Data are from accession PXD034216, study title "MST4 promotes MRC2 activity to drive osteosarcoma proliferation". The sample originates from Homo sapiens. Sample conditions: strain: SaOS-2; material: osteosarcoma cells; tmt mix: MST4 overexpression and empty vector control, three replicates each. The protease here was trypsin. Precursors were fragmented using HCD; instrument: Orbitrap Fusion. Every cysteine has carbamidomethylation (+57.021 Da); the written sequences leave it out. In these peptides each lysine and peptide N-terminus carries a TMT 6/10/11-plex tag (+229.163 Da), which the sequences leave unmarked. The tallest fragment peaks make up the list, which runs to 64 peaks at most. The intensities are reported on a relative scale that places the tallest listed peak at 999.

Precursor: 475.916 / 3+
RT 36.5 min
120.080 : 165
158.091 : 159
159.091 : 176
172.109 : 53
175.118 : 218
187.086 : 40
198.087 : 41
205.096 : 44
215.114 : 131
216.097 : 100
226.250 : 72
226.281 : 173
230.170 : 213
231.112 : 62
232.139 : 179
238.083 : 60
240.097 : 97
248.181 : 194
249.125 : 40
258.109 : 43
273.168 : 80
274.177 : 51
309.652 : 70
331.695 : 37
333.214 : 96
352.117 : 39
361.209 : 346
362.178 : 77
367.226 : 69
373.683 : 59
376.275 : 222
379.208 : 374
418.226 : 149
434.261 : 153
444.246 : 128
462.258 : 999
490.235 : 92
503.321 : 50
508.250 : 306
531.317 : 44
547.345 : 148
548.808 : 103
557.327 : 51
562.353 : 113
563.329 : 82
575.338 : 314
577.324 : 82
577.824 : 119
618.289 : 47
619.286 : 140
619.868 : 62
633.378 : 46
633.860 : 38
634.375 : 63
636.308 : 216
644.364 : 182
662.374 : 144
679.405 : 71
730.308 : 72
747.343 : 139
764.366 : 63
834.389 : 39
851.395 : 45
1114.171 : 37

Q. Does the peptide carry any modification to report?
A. No modification to report.

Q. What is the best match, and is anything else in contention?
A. MTISQQEFGR [0.99]

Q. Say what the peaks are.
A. 462.258 = b2, 379.208 = y3, 361.209 = b1, 575.338 = b3, 508.250 = y4, 175.118 = y1, 636.308 = y5, 230.170 = cleaved tag, 644.364 = b4-H2O, 232.139 = y2, 120.080 = imm. F, 158.091 = y1-NH3, 434.261 = a2, 547.345 = a3, 662.374 = b4, 619.286 = y5-NH3, 747.343 = y6-NH3, 215.114 = y2-NH3, 444.246 = b2-H2O, 216.097 = SQ internal, 240.097 = QE-H2O internal, 333.214 = a1, 490.235 = y4-H2O, 362.178 = y3-NH3, 309.652 = y5-H2O++, 764.366 = y6, 634.375 = a4, 373.683 = y6-H2O++, 557.327 = b3-H2O, 851.395 = y7, 205.096 = FG internal, 258.109 = QE internal, 198.087 = SQ-H2O internal

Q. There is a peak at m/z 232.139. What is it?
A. It is y2 at m/z 232.139: the last 2 residues (GR), charge 1+.

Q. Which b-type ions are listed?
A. b1, b2, b3 and b4.

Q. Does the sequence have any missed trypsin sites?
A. Count: 0.